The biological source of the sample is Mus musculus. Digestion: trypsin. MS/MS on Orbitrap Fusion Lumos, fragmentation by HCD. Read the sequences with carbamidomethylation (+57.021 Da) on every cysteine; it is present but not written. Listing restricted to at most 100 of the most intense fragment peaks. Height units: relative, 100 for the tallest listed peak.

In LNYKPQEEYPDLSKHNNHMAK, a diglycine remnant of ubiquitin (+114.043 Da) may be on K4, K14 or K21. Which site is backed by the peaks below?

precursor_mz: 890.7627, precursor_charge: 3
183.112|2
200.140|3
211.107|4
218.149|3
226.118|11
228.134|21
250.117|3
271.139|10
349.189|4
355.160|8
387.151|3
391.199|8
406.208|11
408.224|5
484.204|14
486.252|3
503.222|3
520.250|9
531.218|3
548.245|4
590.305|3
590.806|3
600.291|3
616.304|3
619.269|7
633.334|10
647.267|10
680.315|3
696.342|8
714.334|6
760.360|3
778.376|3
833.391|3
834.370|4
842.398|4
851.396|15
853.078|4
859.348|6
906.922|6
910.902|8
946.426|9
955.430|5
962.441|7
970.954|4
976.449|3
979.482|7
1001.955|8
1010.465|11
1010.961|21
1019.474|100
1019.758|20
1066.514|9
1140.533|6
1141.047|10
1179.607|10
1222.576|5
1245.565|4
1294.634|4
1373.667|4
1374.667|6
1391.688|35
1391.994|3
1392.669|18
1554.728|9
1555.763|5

The position is K4, as in LNYK(+114.04)PQEEYPDLSKHNNHMAK. A modification at K4 accounts for b4 at 633.334, y10 at 1179.607 and y12 at 1391.688, whereas one at K14 does not. What is seen for b4 at 633.334, y7 at 851.396 and y12 at 1391.688 fits K4 and does not fit K21.

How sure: high, 99%
Annotation: 1019.47 [y17^2] | 1391.69 [y12] | 1010.96 [y17-NH3^2] | 228.13 [b2] | 851.40 [y7] | 484.20 [int. PQEE] | 1010.47 [y17-H2O^2] | 226.12 [int. PQ] | 406.21 [int. YK(+114.04)] | 647.27 [int. PQEEY] | 633.33 [b4] | 1179.61 [y10] | 1554.73 [y13] | 1066.51 [y9] | 520.25 [int. NYK(+114.04)] | 355.16 [int. PQE] | 696.34 [y12^2] | 391.20 [b3] | 979.48 [y8] | 962.44 [y16-NH3^2] | 1140.53 [y18^2] | 714.33 [y6] | 906.92 [y15^2] | 1374.67 [y12-NH3] | 970.95 [y16^2] | 349.19 [y3] | 842.40 [y14^2] | 211.11 [b2-NH3] | 834.37 [y7-NH3] | 1294.63 [y11] | 1373.67 [y12-H2O] | 387.15 [int. QEE] | 616.30 [b4-NH3] | 486.25 [y4] | 218.15 [y2] | 590.81 [y10^2 13C] | 590.31 [y10^2] | 600.29 [y5] | 833.39 [y14-H2O^2] | 680.32 [b10-NH3^2] | 200.14 [a2]